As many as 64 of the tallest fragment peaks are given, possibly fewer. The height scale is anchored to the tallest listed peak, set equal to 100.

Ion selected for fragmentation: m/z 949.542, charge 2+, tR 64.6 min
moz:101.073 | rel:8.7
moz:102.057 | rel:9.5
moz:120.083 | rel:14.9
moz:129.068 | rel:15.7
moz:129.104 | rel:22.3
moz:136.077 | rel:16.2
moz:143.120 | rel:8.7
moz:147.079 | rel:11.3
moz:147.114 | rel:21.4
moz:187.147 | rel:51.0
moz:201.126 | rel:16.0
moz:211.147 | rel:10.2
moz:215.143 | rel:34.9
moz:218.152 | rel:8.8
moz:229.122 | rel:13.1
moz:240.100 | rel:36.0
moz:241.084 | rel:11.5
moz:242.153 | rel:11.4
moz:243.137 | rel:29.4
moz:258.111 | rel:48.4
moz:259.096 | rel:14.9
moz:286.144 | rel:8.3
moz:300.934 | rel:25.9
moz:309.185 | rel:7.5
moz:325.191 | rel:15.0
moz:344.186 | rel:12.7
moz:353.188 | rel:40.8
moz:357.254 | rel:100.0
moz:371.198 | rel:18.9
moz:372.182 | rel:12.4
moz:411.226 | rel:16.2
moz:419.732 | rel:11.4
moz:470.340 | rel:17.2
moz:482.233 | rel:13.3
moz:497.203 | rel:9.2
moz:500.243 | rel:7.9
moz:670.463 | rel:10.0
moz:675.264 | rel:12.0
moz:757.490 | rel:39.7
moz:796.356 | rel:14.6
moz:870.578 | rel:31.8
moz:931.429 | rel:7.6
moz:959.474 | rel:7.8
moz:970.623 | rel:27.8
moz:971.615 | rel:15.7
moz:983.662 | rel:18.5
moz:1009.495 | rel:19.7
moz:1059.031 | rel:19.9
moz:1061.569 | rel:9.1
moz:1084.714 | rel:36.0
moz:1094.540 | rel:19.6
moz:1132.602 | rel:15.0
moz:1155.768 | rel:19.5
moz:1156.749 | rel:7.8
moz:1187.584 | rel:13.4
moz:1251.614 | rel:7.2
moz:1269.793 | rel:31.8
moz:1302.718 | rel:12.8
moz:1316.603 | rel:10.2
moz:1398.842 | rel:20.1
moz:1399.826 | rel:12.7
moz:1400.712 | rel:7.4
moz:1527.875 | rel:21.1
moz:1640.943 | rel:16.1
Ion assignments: 101.073 immonium Q; 102.057 a1; 129.104 y1-H2O; 147.114 y1; 187.147 internal TL-CO; 201.126 internal IS; 211.147 internal LP; 215.143 internal TL; 240.100 b2-H2O; 241.084 b2-NH3; 242.153 internal QL; 243.137 internal LE; 258.111 b2; 259.096 internal EE; 353.188 b3-H2O; 357.254 y3; 371.198 b3; 372.182 internal LEE; 470.340 y4; 482.233 b4-H2O; 500.243 b4; 670.463 y6; 757.490 y7; 796.356 b7-H2O; 870.578 y8; 983.662 y9; 1084.714 y10; 1269.793 y12; 1398.842 y13; 1527.875 y14
Plausible peptides:
1) EQLEENATLISSLLPLK [0.99]
Formula: C84H144N20O29 | Theoretical neutral mass: 1897.0408 Da | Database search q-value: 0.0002 | Protein: histidine kinase (RAK27_08880, A0AAW9JVW3) | Residues: 41-57 | Precursor neutral mass: 1897.069 Da | Residues the ladder does not order: E1-Q2, N6-A7, S12-L13, P15-L16

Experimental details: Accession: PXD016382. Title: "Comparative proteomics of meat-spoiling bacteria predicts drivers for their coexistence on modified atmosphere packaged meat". Conditions of this sample: material: bacterial cells; medium: meat simulation medium; time: exponential growth phase. Digestion of the proteins employed trypsin. MS instrument: Q Exactive HF-X | fragmentation: HCD.